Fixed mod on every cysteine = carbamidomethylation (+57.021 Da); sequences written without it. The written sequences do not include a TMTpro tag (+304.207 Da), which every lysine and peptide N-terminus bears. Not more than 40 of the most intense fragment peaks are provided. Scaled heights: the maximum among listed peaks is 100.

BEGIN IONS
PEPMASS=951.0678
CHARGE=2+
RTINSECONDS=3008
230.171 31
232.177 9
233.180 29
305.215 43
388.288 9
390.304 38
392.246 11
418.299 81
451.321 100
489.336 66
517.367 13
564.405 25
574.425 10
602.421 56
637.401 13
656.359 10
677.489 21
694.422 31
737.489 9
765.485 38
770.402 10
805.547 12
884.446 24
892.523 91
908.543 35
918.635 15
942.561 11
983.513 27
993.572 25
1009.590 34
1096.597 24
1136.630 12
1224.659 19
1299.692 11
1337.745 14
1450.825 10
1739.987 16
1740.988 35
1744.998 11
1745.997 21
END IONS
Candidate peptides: {"STYNNVLQLIK": "fairly high"}
Mods: only the fixed ones
Formula: C74[13C]14H147N17[15N]4O24
Share of listed intensity explained: 34%
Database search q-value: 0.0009
Protein: Intermembrane lipid transfer protein VPS13A (VPS13A, Q96RL7)
Location: 978-988
Species: Homo sapiens
Observed mass: 1900.121 Da
Fragment assignments:
cleaved tag: 305.215
b1+: 392.246
y1+: 451.321
y2+: 564.405
b3+: 656.359
y3+: 677.489
b4+: 770.402
y4+: 805.547
b5+: 884.446
y5+: 918.635
precursor-NH3++: 942.561
b6+: 983.513
b7+: 1096.597
b8+: 1224.659
b9+: 1337.745
b10+: 1450.825

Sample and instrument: The sample comes from Homo sapiens. Recorded for this sample: material: cells; health: childhood B cell precursor acute lymphoblastic leukemia; extract: soluble protein after heat treatment; fraction: 56. The protease used was trypsin. Which instrument and fragmentation? Q Exactive HF and HCD.